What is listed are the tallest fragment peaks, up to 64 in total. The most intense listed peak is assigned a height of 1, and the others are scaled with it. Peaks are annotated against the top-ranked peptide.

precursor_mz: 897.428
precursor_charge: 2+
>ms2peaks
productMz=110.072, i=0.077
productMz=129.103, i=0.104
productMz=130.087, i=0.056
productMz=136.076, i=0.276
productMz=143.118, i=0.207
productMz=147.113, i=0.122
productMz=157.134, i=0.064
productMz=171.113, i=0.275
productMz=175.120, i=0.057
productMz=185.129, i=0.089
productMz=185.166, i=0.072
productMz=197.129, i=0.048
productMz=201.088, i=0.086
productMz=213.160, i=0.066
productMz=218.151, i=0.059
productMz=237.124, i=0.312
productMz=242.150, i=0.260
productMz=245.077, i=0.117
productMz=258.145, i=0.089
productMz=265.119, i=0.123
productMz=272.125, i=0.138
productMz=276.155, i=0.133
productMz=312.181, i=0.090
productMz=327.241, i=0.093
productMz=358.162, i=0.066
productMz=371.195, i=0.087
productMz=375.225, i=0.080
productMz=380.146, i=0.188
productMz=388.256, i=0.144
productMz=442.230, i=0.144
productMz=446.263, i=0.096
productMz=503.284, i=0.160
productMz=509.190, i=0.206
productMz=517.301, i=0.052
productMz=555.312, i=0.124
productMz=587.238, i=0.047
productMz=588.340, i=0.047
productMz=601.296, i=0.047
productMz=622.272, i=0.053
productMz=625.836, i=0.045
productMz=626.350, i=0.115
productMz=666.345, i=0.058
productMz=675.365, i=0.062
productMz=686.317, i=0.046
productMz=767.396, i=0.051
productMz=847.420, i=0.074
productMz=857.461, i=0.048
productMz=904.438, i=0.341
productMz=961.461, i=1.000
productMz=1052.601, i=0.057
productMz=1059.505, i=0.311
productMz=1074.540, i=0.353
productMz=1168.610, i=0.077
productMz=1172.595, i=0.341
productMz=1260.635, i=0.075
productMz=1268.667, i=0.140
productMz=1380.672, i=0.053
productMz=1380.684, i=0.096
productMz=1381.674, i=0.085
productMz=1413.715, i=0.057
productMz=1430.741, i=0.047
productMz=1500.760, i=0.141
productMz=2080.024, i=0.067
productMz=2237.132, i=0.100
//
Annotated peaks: 147.113 = y1; 218.151 = y2; 388.256 = y4; 503.284 = y5; 666.345 = y6; 767.396 = y7; 1059.505 = y9; 1172.595 = y10; 265.119 = b2; 380.146 = b3; 509.190 = b4; 622.272 = b5; 129.103 = y1-H2O; 130.087 = y1-NH3; 237.124 = a2; 242.150 = int. GIA; 358.162 = int. DEI; 136.076 = immonium Y
Likeliest peptide: TYDEILYETYN(deam)GIAK
Confidence in the match: high
Modifications: deamidation on N11
Formula: C82H120N16O29
Calculated monoisotopic mass: 1792.8407 Da
Bond coverage: 11 of 14
Precursor neutral mass: 1792.841 Da

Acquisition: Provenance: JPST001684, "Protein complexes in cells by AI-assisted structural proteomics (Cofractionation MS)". The sample is from Bacillus subtilis subsp. subtilis str. 168. The sample: strain: 168. The protein sample was treated with trypsin for digestion. Acquisition instrument: Q Exactive.